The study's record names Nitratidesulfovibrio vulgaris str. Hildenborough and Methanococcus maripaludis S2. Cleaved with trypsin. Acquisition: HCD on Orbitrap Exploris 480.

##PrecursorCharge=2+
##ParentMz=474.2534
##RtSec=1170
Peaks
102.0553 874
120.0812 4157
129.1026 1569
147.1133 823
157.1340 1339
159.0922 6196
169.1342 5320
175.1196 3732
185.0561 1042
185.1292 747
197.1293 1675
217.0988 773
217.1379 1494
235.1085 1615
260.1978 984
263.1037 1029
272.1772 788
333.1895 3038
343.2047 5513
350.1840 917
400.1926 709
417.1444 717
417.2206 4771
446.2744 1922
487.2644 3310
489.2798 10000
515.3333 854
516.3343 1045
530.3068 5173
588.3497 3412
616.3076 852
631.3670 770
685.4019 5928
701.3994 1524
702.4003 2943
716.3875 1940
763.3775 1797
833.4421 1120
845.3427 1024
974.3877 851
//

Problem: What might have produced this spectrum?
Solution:
1. FDPVGVASR [0.99]

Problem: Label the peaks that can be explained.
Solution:
* 120.0812 = imm F
* 169.1342 = internal PV-CO
* 175.1196 = y1
* 197.1293 = internal PV
* 235.1085 = a2
* 263.1037 = b2
* 333.1895 = y3
* 343.2047 = y7²⁺
* 489.2798 = y5
* 588.3497 = y6
* 685.4019 = y7
Probable co-eluting peptide: DDWIQNR (2+, m/z 473.73): b3 417.1444, y3 417.2206, y4 530.3068, y5 716.3875